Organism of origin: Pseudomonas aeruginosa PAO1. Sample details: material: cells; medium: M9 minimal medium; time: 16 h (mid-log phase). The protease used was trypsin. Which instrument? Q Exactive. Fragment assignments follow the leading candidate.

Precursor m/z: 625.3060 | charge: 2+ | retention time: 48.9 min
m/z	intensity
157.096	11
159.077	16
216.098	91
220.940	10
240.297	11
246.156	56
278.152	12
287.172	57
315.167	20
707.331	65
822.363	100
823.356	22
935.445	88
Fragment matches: 157.096 = internal GV; 159.077 = b2; 216.098 = b3; 246.156 = y2; 287.172 = a4; 315.167 = b4; 707.331 = y7; 822.363 = y8; 935.445 = y9
Candidate peptides: {"SAGVLDTSSADAR": "99%"}
Elemental formula: C49H84N16O22; Calculated mass: 1248.5946 Da; Mass error: +2.3 ppm; Cleavages seen: 6 of 12; Protein: Peptidase M48 domain-containing protein (PA4632, Q9HVF9); Protein positions: 64-76; Taxon: Pseudomonas aeruginosa; Stretches of unproven order: S1-A2, T7-D11, A12-R13